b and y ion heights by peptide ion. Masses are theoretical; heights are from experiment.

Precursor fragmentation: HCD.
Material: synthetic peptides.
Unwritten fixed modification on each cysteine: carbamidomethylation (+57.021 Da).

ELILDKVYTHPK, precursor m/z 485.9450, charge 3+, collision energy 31
147.1128=6 <y_1>
243.1339=16 <b_2>
244.1656=62 <y_2>
323.1714=4 <y_5²⁺>
356.2180=2 <b_3>
372.7056=1 <y_6²⁺>
381.2245=10 <y_3>
436.7531=33 <y_7²⁺>
482.2722=19 <y_4>
494.2665=51 <y_8²⁺>
550.8086=100 <y_9²⁺>
607.3506=49 <y_10²⁺>
645.3355=53 <y_5>
663.8926=3 <y_11²⁺>
744.4039=34 <y_6>
872.4988=6 <y_7>
987.5258=9 <y_8>
1100.6099=1 <y_9>

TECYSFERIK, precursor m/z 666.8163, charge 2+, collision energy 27
147.1128=10 <y_1>
231.0975=33 <b_2>
260.1969=4 <y_2>
391.1282=29 <b_3>
416.2980=14 <y_3>
471.7558=3 <y_7²⁺>
537.2215=9 <b_8²⁺>
545.3406=12 <y_4>
551.7711=100 <y_8²⁺>
554.1915=3 <b_4>
616.2924=18 <y_9²⁺>
641.2236=3 <b_5>
692.4090=21 <y_5>
779.4410=62 <y_6>
788.2920=1 <b_6>
942.5043=45 <y_7>
1073.4357=6 <b_8>
1102.5350=54 <y_8>
1186.5198=7 <b_9>
1231.5776=1 <y_9>

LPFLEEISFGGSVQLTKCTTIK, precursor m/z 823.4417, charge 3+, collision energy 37
147.1128=53 <y_1>
211.1441=83 <b_2>
260.1969=28 <y_2>
358.2125=100 <b_3>
361.2445=19 <y_3>
462.2922=18 <y_4>
471.2966=23 <b_4>
600.3392=14 <b_5>
622.3229=52 <y_5>
696.8794=19 <y_13²⁺>
729.3818=60 <b_6>
750.4178=41 <y_6>
770.4136=11 <y_14²⁺>
813.9296=29 <y_15²⁺>
842.4658=17 <b_7>
851.4655=96 <y_7>
870.4717=9 <y_16²⁺>
929.4979=13 <b_8>
964.5496=57 <y_8>
1076.5663=15 <b_9>
1092.6082=38 <y_9>
1133.5878=8 <b_10>
1191.6765=20 <y_10>
1335.7301=20 <y_12>
1392.7516=39 <y_13>
1539.8199=10 <y_14>
1626.8519=28 <y_15>

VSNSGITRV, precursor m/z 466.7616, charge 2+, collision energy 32
118.0863=2 <y_1>
187.1077=28 <b_2>
274.1874=5 <y_2>
301.1506=2 <b_3>
316.6899=1 <y_6²⁺>
375.2350=30 <y_3>
388.1827=3 <b_4>
408.2221=5 <b_8²⁺>
488.3191=17 <y_4>
545.3406=62 <y_5>
632.3726=70 <y_6>
746.4155=91 <y_7>
815.4370=13 <b_8>
833.4476=100 <y_8>

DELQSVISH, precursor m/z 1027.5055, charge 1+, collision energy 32
156.0768=72 <y_1>
243.1088=100 <y_2>
245.0768=65 <b_2>
356.1928=77 <y_3>
358.1609=58 <b_3>
455.2613=23 <y_4>
486.2195=39 <b_4>
542.2933=36 <y_5>
573.2515=67 <b_5>
670.3519=9 <y_6>
672.3199=24 <b_6>
783.4359=9 <y_7>
785.4039=10 <b_7>
872.4360=3 <b_8>
912.4785=4 <y_8>

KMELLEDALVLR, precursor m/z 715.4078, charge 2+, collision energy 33
175.1190=24 <y_1>
260.1427=20 <b_2>
288.2030=9 <y_2>
387.2714=9 <y_3>
389.1853=20 <b_3>
500.3555=9 <y_4>
502.2694=20 <b_4>
571.3926=56 <y_5>
615.3535=13 <b_5>
686.4196=40 <y_6>
744.3961=4 <b_6>
815.4622=82 <y_7>
859.4230=9 <b_7>
928.5462=93 <y_8>
930.4601=2 <b_8>
1041.6302=60 <y_9>
1043.5442=4 <b_9>
1142.6125=4 <b_10>
1170.6729=100 <y_10>
1301.7134=73 <y_11>

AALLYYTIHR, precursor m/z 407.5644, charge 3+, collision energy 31
143.0815=25 <b_2>
175.1190=26 <y_1>
256.1656=12 <b_3>
263.6584=2 <y_4²⁺>
312.1779=19 <y_2>
345.1901=11 <y_5²⁺>
369.2496=2 <b_4>
425.2619=24 <y_3>
426.7218=16 <y_6²⁺>
483.2638=6 <y_7²⁺>
526.3096=85 <y_4>
689.3729=100 <y_5>
852.4363=73 <y_6>
965.5203=12 <y_7>

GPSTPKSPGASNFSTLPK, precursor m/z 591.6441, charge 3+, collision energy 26
147.1128=7 <y_1>
155.0815=33 <b_2>
242.1135=15 <b_3>
244.1656=84 <y_2>
343.1612=24 <b_4>
346.7025=6 <y_6²⁺>
357.2496=8 <y_3>
376.7005=2 <b_8²⁺>
403.7240=11 <y_7²⁺>
405.2112=7 <b_9²⁺>
440.7298=20 <b_10²⁺>
447.2400=20 <y_8²⁺>
458.2973=16 <y_4>
482.7585=1 <y_9²⁺>
484.2458=15 <b_11²⁺>
541.2673=16 <b_12²⁺>
545.3293=78 <y_5>
559.7957=18 <y_11²⁺>
568.3090=9 <b_6>
603.3117=4 <y_12²⁺>
614.8015=15 <b_13²⁺>
655.3409=18 <b_7>
658.3175=2 <b_14²⁺>
667.3591=6 <y_13²⁺>
692.3978=78 <y_6>
715.8856=100 <y_14²⁺>
765.3834=5 <b_16²⁺>
766.4094=22 <y_15²⁺>
806.4407=55 <y_7>
809.4152=29 <b_9>
809.9254=52 <y_16²⁺>
858.4518=2 <y_17²⁺>
880.4523=50 <b_10>
893.4727=48 <y_8>
964.5098=7 <y_9>
967.4843=16 <b_11>
1021.5313=10 <y_10>
1081.5272=14 <b_12>
1118.5841=14 <y_11>
1205.6161=7 <y_12>

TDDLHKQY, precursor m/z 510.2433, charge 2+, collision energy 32
182.0812=44 <y_1>
217.0819=63 <b_2>
288.1505=11 <y_4²⁺>
310.1397=17 <y_2>
332.1089=100 <b_3>
344.6925=13 <y_5²⁺>
402.2060=39 <y_6²⁺>
419.7063=28 <b_7²⁺>
438.2347=54 <y_3>
459.7194=27 <y_7²⁺>
575.2936=56 <y_4>
582.2518=23 <b_5>
688.3777=16 <y_5>
710.3468=29 <b_6>
803.4046=36 <y_6>
838.4053=16 <b_7>
918.4316=24 <y_7>

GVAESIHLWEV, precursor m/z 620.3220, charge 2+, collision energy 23
118.0863=28 <y_1>
157.0972=56 <b_2>
228.1343=29 <b_3>
247.1288=30 <y_2>
357.1768=12 <b_4>
433.2082=7 <y_3>
444.2089=3 <b_5>
497.2613=10 <b_9²⁺>
542.2771=20 <y_9²⁺>
546.2922=3 <y_4>
557.2930=2 <b_6>
561.7825=44 <b_10²⁺>
683.3511=16 <y_5>
694.3519=11 <b_7>
796.4352=11 <y_6>
807.4359=28 <b_8>
883.4672=34 <y_7>
993.5153=100 <b_9>
1012.5098=35 <y_8>
1083.5470=77 <y_9>
1122.5579=63 <b_10>